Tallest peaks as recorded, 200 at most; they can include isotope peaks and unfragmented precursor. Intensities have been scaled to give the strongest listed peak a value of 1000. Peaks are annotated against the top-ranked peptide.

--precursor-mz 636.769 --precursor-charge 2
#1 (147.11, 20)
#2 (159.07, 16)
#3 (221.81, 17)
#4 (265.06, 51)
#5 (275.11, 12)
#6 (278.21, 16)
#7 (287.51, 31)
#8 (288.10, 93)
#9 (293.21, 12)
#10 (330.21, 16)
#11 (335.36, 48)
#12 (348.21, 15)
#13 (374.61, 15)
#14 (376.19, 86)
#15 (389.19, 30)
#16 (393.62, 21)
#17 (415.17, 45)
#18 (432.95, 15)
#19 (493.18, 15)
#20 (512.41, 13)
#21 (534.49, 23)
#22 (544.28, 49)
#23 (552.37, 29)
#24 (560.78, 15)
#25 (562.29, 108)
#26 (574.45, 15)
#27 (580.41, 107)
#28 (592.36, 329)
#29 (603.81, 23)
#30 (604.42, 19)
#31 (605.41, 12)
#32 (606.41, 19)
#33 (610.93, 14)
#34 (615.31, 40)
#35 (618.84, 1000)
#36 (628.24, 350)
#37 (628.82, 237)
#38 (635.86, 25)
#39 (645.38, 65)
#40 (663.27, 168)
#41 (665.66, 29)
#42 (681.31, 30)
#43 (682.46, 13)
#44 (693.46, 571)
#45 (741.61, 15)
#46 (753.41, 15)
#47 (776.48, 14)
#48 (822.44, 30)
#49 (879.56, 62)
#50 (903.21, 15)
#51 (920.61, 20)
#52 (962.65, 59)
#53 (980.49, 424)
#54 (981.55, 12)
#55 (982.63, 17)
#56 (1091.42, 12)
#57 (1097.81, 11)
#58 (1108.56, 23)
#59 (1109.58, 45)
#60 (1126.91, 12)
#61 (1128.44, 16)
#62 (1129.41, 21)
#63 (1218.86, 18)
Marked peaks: 265.06 a2, 335.36 y3, 376.19 b3-H2O, 552.37 a5, 562.29 b5-H2O, 580.41 b5, 592.36 y5, 628.24 precursor-H2O(2+), 663.27 b6-H2O, 681.31 b6, 682.46 b6 M+1, 693.46 y6, 822.44 y7, 879.56 y8, 962.65 y9-H2O, 980.49 y9, 981.55 y9 M+1, 1108.56 b10-H2O
Top candidate: EYTGETPC[+57.0215]GMK [99%]
Calculated monoisotopic mass: 1271.5162 Da
Intensity explained: 53%
Cleavages seen: 6 of 10
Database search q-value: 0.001
Measured neutral mass: 1271.523 Da

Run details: Source organism: Desulfonema limicola str. Jadebusen. Proteogenomic study of substrate-dependent catabolic and regulatory networks in the sulfate-reducing family Desulfobacteraceae. This dataset covers shotgun proteomes (soluble fraction) of Desulfonema limicola grown anaerobically with different organic substrates, here butyrate and a fatty acid mix, in biological replicates. Sample details: strain: Jadebusen; material: cells; extract: whole-cell urea/thiourea lysate, tryptic in-solution digest (shotgun). Digestion of the proteins employed trypsin. Instrument = Bruker Daltonics amaZon series. Fragments were measured at unit resolution, so match them within 0.5 m/z.